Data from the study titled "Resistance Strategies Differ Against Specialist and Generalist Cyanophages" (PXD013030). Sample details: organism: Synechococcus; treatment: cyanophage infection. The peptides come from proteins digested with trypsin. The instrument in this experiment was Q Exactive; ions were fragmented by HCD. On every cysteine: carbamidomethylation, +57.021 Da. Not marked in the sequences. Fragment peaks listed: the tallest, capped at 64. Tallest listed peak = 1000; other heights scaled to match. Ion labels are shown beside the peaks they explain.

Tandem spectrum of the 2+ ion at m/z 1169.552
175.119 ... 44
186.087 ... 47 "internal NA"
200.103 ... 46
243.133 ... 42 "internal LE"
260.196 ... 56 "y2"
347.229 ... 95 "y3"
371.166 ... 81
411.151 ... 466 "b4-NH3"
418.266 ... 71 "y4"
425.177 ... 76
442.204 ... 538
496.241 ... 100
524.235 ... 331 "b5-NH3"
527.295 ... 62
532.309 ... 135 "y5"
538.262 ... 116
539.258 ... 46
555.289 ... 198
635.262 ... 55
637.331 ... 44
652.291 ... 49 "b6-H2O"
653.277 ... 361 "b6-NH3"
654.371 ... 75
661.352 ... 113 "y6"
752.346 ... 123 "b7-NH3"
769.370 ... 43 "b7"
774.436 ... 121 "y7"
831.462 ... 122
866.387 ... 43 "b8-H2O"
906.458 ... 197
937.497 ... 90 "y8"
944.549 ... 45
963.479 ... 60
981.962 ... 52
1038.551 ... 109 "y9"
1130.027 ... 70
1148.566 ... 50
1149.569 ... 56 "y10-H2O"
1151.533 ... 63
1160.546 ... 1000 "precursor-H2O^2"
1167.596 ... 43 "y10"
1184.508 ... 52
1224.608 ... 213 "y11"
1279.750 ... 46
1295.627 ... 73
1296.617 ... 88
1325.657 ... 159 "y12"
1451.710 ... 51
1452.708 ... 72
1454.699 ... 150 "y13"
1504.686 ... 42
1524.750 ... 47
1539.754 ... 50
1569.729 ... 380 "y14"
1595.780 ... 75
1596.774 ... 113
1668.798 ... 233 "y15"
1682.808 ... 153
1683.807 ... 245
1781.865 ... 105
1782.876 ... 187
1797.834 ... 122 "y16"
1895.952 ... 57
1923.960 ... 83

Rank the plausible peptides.
1. QPSDLEVDETGETYLENASLK	0.99

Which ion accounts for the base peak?
The peak at m/z 1160.546 is the ion precursor-H2O^2, which here means the whole peptide after loss of water.

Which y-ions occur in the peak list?
y2, y3, y4, y5, y6, y7, y8, y9, y10, y11, y12, y13, y14, y15 and y16.

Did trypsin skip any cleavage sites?
Count: 0.

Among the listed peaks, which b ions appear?
b7.